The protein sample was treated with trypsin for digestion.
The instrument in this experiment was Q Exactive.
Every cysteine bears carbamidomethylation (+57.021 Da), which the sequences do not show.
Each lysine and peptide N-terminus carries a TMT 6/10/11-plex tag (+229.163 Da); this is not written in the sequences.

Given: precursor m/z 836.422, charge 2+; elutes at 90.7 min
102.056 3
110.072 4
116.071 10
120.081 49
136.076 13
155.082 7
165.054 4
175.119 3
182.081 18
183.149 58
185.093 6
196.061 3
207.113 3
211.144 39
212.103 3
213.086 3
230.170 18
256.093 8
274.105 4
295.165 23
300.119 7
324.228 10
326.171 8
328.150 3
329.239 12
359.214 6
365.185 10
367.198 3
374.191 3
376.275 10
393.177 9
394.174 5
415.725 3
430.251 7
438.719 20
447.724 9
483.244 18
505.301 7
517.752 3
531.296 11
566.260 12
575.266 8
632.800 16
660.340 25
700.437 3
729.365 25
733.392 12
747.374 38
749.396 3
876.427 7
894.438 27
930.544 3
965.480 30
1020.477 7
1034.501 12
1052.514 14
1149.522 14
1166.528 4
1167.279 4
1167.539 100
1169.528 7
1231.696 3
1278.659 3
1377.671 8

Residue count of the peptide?
A total of 13 residues.

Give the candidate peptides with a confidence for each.
EATESFASDPILY [99%]

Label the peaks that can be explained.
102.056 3 immonium E
110.072 4 ?
116.071 10 ?
120.081 49 immonium F
136.076 13 immonium Y
155.082 7 ?
165.054 4 ?
175.119 3 ?
182.081 18 y1
183.149 58 internal-PI-CO
185.093 6 internal-DP-CO
196.061 3 ?
207.113 3 ?
211.144 39 internal-PI
212.103 3 ?
213.086 3 internal-DP
230.170 18 intact tag
256.093 8 internal-ASD-H2O
274.105 4 internal-ASD
295.165 23 y2
300.119 7 internal-SDP
324.228 10 internal-PIL
326.171 8 internal-DPI
328.150 3 ?
329.239 12 ?
359.214 6 b1
365.185 10 ?
367.198 3 ?
374.191 3 ?
376.275 10 ?
393.177 9 internal-SFAS
394.174 5 ?
415.725 3 ?
430.251 7 b2
438.719 20 ?
447.724 9 ?
483.244 18 ?
505.301 7 y4
517.752 3 ?
531.296 11 b3
566.260 12 ?
575.266 8 ?
632.800 16 ?
660.340 25 b4
700.437 3 ?
729.365 25 b5-H2O
733.392 12 ?
747.374 38 b5
749.396 3 ?
876.427 7 b6-H2O
894.438 27 b6
930.544 3 ?
965.480 30 b7
1020.477 7 ?
1034.501 12 b8-H2O
1052.514 14 b8
1149.522 14 b9-H2O
1166.528 4 ?
1167.279 4 ?
1167.539 100 b9
1169.528 7 ?
1231.696 3 ?
1278.659 3 ?
1377.671 8 b11

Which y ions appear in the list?
y1, y2 and y4.

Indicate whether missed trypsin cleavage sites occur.
The peptide contains none.

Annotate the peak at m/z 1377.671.
The signal at m/z 1377.671 is annotated b11: the first 11 residues (EATESFASDPI), charge 1+.